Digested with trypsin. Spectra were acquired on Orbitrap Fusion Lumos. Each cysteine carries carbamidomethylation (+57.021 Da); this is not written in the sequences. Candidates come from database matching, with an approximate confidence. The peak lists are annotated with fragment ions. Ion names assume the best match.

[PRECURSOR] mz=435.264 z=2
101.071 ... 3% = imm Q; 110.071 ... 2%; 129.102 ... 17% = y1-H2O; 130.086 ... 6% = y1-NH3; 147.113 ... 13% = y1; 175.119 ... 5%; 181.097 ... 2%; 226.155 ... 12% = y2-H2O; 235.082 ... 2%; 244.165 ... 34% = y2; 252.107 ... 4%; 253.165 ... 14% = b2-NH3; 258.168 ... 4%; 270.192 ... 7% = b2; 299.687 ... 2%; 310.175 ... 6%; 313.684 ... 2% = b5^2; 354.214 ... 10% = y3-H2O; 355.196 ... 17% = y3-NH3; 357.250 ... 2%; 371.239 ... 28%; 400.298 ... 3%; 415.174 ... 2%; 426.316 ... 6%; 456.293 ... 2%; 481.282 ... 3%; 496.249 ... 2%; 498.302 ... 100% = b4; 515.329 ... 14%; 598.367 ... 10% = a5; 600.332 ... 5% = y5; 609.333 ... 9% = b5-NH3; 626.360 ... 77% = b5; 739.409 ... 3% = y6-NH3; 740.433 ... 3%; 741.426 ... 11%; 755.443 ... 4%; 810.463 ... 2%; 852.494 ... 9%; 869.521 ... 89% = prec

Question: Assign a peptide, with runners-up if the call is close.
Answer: LRLDQPK
Probability correct: 99%

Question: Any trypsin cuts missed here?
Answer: 1 skipped, after R2.